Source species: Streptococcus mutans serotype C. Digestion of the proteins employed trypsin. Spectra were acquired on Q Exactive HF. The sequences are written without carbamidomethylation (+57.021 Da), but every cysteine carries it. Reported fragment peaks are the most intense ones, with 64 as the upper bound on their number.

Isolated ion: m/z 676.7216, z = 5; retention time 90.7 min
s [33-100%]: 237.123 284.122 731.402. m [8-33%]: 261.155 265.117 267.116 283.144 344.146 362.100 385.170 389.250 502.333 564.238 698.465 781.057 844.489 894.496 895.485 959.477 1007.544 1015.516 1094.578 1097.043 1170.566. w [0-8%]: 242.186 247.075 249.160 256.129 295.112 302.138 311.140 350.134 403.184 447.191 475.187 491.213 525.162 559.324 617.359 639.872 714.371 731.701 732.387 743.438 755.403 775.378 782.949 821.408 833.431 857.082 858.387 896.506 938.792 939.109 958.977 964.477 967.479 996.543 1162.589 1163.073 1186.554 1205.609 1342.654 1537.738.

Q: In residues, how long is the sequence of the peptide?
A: Length: 28 residues.

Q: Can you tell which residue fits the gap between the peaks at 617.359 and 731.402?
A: The difference is 114.043, which corresponds to asparagine (N), residue mass 114.043.

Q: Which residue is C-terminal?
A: Lysine, i.e. K.

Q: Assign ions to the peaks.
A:
y2 261.155
y3 389.250
y4 502.333
y5 617.359
y6 731.402
y7 844.489
y8 1007.544
y9 1094.578
y13 1537.738
y14^2 833.431
y16^2 958.977
y17^2 1015.516
y18^2 1097.043
y18^3 731.701
y19^2 1170.566
y23^3 938.792
b3 302.138
b4 403.184
y6-17 714.371
y10-17 1205.609
b3-18 284.122
b4-18 385.170
internal-TY-28 237.123
internal-LK 242.186
internal-MD 247.075
internal-TY 265.117
internal-YM-28 267.116
internal-FY-28 283.144
internal-YM 295.112
internal-FY 311.140
internal-DDI 344.146
internal-MDD 362.100
internal-MDDI 475.187
internal-DDIF 491.213
internal-YMDD 525.162
y16^2 iso1 959.477

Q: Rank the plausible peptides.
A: DSVTYMDDIFYLNHKAEDQSYINDLKNK (0.99)

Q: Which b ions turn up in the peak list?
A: b3 and b4.

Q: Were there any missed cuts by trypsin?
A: 2, located after K15 and K26.

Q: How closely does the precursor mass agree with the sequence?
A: The theoretical value, m/z 676.7216, yields a relative error of +0.1 ppm.

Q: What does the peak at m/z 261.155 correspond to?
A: The ion y2 gives the peak at m/z 261.155; it corresponds to the last 2 residues (NK), charge 1+.